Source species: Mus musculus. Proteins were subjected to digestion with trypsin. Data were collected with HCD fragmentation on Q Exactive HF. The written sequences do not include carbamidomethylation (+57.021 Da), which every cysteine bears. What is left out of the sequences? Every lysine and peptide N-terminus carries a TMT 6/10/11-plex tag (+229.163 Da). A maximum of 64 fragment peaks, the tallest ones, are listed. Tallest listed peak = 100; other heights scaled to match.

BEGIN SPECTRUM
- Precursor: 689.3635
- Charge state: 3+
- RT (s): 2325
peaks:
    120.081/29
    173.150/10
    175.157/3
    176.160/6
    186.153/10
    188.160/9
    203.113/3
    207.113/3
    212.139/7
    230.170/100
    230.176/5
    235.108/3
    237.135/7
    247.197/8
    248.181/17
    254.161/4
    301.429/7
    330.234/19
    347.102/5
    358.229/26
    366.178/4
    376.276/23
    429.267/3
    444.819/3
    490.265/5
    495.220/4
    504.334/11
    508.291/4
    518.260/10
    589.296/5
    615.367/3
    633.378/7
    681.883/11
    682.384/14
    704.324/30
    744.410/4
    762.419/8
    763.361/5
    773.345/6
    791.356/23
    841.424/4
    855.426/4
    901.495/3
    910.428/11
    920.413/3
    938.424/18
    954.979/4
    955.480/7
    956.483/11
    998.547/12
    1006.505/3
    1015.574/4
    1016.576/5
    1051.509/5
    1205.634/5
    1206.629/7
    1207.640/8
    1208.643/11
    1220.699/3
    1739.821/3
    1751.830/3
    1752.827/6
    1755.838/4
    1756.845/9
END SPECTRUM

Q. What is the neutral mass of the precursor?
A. Take the m/z, subtract 1.00728, multiply what remains by 3, and you get 2065.069 Da.

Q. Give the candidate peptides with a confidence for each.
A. QCADSFIPREEQK
Match confidence: 0.99

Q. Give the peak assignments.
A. immonium F at 120.081; int SF-CO at 207.113; cleaved tag at 230.170; int SF at 235.108; int PR at 254.161; a1 at 330.234; int CAD at 347.102; b1 at 358.229; y1 at 376.276; a2 at 490.265; y2 at 504.334; y6²⁺ at 508.291; b2 at 518.260; b3 at 589.296; y3-H2O at 615.367; y3 at 633.378; y9²⁺ at 681.883; y9²⁺ M+1 at 682.384; b4 at 704.324; y4-H2O at 744.410; y4 at 762.419; a5 at 763.361; b5-H2O at 773.345; b5 at 791.356; y5-NH3 at 901.495; a6 at 910.428; b6-H2O at 920.413; b6 at 938.424; y6-NH3 at 998.547; y6 at 1015.574; y6 M+1 at 1016.576; b7 at 1051.509

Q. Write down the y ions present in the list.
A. y1, y2, y3, y4, y6 and y9.

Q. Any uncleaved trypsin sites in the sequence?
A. The chain stayed uncut after R9, which makes 1.

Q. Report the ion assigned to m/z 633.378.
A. mz=633.378; ion=y3; description=the last 3 residues (EQK), charge 1+